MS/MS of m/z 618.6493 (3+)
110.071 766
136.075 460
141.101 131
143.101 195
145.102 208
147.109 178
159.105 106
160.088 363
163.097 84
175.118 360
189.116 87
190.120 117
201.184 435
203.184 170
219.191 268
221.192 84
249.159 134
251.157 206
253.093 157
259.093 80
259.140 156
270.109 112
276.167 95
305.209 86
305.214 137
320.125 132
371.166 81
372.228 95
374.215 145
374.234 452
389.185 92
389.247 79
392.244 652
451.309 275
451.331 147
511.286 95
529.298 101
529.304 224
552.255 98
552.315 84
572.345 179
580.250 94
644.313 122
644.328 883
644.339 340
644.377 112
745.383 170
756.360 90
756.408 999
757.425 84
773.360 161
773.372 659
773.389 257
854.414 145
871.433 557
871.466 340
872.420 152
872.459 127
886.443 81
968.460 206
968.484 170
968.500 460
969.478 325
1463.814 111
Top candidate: (+304.21)-SHDELPN(+0.98)GFYITR [confident, 99%]
Matched intensity: 49%; Protein: AB hydrolase-1 domain-containing protein (Ahy_A03g015315, A0A445E095); Protein's organism: Arachis hypogaea; Neutral mass: 1852.926 Da; Residues whose order the peaks leave open: G8-F9
Peak labels:
110.071 766 imm H
136.075 460 imm Y
141.101 131 unknown
143.101 195 unknown
145.102 208 unknown
147.109 178 unknown
159.105 106 unknown
160.088 363 unknown
163.097 84 unknown
175.118 360 y1
189.116 87 unknown
190.120 117 unknown
201.184 435 unknown
203.184 170 unknown
219.191 268 unknown
221.192 84 unknown
249.159 134 unknown
251.157 206 unknown
253.093 157 int(HD)
259.093 80 unknown
259.140 156 y2-NH3
270.109 112 int(PN(+0.98)G)
276.167 95 y2
305.209 86 unknown
305.214 137 intact tag
320.125 132 int(N(+0.98)GF)
371.166 81 unknown
372.228 95 y3-NH3
374.215 145 unknown
374.234 452 unknown
389.185 92 unknown
389.247 79 y3
392.244 652 b1
451.309 275 unknown
451.331 147 unknown
511.286 95 b2-H2O
529.298 101 unknown
529.304 224 b2
552.255 98 unknown
552.315 84 y4
572.345 179 unknown
580.250 94 unknown
644.313 122 unknown
644.328 883 b3
644.339 340 unknown
644.377 112 unknown
745.383 170 a4
756.360 90 unknown
756.408 999 y6
757.425 84 unknown
773.360 161 unknown
773.372 659 b4
773.389 257 unknown
854.414 145 y7-NH3
871.433 557 y7
871.466 340 unknown
872.420 152 unknown
872.459 127 unknown
886.443 81 b5
968.460 206 unknown
968.484 170 y8
968.500 460 unknown
969.478 325 unknown
1463.814 111 unknown

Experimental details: Organism: Arachis hypogaea. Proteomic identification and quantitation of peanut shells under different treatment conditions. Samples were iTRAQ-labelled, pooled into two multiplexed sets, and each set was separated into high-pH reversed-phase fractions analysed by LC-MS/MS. The peptides result from digestion with trypsin. Measured on TripleTOF 5600.